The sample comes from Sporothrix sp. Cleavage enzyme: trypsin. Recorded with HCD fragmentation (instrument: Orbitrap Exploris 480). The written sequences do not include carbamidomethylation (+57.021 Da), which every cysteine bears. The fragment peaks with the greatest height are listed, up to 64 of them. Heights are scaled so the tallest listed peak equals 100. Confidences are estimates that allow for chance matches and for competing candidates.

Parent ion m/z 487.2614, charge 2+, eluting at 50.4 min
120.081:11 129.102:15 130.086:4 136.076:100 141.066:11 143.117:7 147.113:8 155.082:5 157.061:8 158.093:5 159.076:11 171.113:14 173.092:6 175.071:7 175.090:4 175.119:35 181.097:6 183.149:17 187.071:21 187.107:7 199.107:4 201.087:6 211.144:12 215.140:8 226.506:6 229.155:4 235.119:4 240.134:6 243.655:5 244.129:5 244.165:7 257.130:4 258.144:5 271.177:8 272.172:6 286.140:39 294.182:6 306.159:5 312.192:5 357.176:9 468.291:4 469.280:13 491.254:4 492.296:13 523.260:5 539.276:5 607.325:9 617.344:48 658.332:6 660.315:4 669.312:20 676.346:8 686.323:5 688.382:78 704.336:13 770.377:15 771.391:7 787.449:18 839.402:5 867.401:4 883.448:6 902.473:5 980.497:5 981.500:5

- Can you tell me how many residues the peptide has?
  Peptide length = 9 residues.

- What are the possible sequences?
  {"ADVAMPTLR": "99%"}

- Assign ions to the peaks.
  143.117: internal VA-CO, 158.093: y(1)-NH3, 159.076: a(2), 171.113: internal VA, 175.119: y(1), 181.097: internal PT-H2O, 187.071: b(2), 199.107: internal PT, 215.140: internal TL, 243.655: y(4)++, 258.144: a(3), 271.177: y(2)-NH3, 286.140: b(3), 294.182: internal PTL-H2O, 312.192: internal PTL, 357.176: b(4), 468.291: y(4)-H2O, 469.280: y(4)-NH3, 617.344: y(5), 686.323: b(7), 688.382: y(6), 787.449: y(7), 902.473: y(8)
Further peaks fit a co-eluting peptide: EGRPTYYPPLTPHEMR (4+, m/z 486.74): 306.159: y(2), 669.312: y(5), 704.336: b(6), 867.401: b(7), 883.448: y(7), 980.497: y(8)